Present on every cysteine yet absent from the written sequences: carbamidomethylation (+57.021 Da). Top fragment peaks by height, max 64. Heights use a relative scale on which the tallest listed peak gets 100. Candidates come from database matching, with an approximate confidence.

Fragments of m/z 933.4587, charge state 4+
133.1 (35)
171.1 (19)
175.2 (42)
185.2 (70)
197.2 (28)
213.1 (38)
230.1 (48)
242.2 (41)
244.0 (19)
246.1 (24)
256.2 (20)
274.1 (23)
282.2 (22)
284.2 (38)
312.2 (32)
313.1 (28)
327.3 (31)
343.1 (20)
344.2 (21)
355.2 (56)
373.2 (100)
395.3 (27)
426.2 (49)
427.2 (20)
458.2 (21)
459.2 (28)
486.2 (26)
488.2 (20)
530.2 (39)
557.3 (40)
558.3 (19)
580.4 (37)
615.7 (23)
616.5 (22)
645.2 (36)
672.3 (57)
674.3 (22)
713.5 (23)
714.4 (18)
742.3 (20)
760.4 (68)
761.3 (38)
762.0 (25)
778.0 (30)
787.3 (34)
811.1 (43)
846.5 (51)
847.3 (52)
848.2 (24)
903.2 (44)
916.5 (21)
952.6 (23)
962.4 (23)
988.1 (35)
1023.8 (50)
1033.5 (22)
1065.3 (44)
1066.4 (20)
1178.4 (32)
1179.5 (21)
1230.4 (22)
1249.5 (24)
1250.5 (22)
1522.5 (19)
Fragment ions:
b3 373.2
a2 185.2
y6 760.4
b6 672.3
b3-H2O 355.2
y7 847.3
y15(2+) 846.5
y19(2+) 1023.8
y3(2+) 230.1
y16(2+) 903.2
y8 1065.3
y14(2+) 811.1
y1 175.2
b5 557.3
y4 530.2
b2 213.1
y6 iso1 761.3
y5 645.2
y18(2+) 988.1
b7 787.3
y9 1178.4
y2 312.2
y3 459.2
b4 486.2
y10 1249.5
y7 iso1 848.2
y17(2+) 952.6
b11 1230.4
y10 iso1 1250.5
y9 iso1 1179.5
a4 458.2
b8 916.5
y8 iso1 1066.4
y6-H2O 742.3
b5 iso1 558.3
Potential peptides:
1) VLCLADDEQDALTQLAAVLAVGSQALW(+31.99)SDDAFHR - highly likely, 90%
Modified residues: dioxidation on W27; Elemental formula: C161H252N44O56S; Explained intensity: 64%; Cleavages seen: 24 of 33; Neutral mass: 3729.806 Da; Order taken from the database: V1-L2, Q9-A11, L12-L15, V21-Q24

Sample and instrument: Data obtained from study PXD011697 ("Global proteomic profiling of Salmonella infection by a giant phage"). The origin of the sample is Salmonella phage SPN3US. Sample conditions: material: cells; medium: M9CA medium with glucose. The enzyme used for digestion was trypsin. For these measurements the instrument was Orbitrap Fusion Lumos. Fragment masses are of low resolution, good to about 0.5 m/z.